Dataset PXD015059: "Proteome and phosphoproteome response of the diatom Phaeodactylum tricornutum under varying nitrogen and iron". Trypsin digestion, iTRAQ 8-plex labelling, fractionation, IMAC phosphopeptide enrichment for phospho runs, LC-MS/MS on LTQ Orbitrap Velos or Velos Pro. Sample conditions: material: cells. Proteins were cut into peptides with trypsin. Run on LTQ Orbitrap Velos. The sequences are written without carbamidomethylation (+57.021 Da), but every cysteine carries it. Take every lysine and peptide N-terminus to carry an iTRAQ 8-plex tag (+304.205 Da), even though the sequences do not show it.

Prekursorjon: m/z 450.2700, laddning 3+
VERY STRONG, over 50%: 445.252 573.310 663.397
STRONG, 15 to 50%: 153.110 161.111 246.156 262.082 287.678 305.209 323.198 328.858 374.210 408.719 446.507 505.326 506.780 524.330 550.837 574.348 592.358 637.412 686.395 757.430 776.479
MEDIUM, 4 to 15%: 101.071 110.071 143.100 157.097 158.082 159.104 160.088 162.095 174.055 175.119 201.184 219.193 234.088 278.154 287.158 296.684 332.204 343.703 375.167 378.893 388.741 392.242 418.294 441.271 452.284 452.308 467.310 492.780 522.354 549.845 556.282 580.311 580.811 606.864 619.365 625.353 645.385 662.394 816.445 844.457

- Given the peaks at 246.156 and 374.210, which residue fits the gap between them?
  The residue mass of glutamine (Q) is 128.059, which matches the gap of 128.054.

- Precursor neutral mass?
  A neutral mass of 1347.788 Da follows from (m/z − 1.00728) × 3.

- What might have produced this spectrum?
  SLSALQAQAR, probability 99%

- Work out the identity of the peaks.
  {"175.119": "y1+", "246.156": "y2+", "374.210": "y3+", "445.252": "y4+", "573.310": "y5+", "287.158": "y5++", "686.395": "y6+", "343.703": "y6++", "757.430": "y7+", "844.457": "y8+", "392.242": "b1+", "505.326": "b2+", "592.358": "b3+", "663.397": "b4+", "776.479": "b5+", "556.282": "y5-NH3+", "574.348": "b3-H2O+", "645.385": "b4-H2O+", "101.071": "imm. Q"}